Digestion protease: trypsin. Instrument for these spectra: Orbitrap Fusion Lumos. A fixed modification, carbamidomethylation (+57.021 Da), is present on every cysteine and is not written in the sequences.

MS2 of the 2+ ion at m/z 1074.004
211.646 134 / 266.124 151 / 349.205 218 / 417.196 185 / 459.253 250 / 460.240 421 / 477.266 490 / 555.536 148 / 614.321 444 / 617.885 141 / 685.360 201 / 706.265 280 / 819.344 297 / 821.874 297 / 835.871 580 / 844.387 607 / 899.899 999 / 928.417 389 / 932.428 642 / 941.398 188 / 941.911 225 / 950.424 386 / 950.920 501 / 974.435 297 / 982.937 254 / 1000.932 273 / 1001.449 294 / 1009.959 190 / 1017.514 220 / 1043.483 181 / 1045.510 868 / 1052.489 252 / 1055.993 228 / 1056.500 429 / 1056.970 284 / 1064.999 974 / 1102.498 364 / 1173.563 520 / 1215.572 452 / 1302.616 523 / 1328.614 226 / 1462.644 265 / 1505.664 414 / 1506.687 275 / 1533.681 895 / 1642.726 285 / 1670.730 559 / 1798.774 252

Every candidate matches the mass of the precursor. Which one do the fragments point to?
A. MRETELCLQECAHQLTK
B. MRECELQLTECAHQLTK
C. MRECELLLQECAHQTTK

Option C, MRECELLLQECAHQTTK. Number of matched b and y ions: 3 for A, 4 for B and 21 for C.

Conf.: almost certain, 99%
Fragment ions: 349.205 is y3, 477.266 is y4, 614.321 is y5, 685.360 is y6, 974.435 is y8, 1102.498 is y9, 1215.572 is y10, 417.196 is b3, 706.265 is b5, 819.344 is b6, 932.428 is b7, 1045.510 is b8, 1173.563 is b9, 1302.616 is b10, 1462.644 is b11, 1533.681 is b12, 1670.730 is b13, 835.871 is b13(2+), 1798.774 is b14, 899.899 is b14(2+), 950.424 is b15(2+), 1000.932 is b16(2+), 459.253 is y4-18, 460.240 is y4-17, 941.911 is b15-17(2+), 1017.514 is a8, 1064.999 is p-18(2+), 266.124 is internal HQ, 950.920 is b15(2+) iso1